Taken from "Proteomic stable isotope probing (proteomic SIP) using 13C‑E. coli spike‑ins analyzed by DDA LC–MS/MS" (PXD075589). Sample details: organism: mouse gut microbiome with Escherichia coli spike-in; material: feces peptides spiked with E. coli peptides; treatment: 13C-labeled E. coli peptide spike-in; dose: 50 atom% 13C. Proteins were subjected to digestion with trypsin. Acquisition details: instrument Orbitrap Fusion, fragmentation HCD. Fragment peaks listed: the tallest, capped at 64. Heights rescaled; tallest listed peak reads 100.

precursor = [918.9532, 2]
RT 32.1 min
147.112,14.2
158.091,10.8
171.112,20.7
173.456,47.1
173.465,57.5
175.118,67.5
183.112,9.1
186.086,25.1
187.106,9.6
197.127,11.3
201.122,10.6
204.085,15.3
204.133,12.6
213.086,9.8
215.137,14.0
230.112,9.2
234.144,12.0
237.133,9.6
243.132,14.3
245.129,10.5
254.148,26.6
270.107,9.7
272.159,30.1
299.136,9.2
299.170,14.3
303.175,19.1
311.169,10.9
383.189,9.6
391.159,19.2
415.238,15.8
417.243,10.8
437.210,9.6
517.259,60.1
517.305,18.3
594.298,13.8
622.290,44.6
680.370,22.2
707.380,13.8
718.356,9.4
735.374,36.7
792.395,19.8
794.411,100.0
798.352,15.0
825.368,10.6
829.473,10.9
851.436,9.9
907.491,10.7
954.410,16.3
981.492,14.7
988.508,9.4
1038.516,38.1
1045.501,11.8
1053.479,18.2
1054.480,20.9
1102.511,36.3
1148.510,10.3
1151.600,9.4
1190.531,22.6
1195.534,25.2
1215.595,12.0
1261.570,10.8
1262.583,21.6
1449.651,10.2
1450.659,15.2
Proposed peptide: GQLEGHLGPETPLAM[+15.9949]DR, 90%
Formula: C77H125N23O27S; Precursor mass error: +4.5 ppm; Share of listed intensity explained: 30%
Peak labels: a2 (158.09) | y1 (175.12) | b2 (186.09) | b3 (299.17) | internal-LEGH (437.21) | a6 (594.30) | b6 (622.29) | a7 (707.38) | y6 (718.36) | b7 (735.37) | b8 (792.40) | y9-CH4SO (981.49) | y10-CH4SO (1038.52) | y9 (1045.50) | y10 (1102.51) | y11-CH4SO (1151.60) | y11 (1215.60)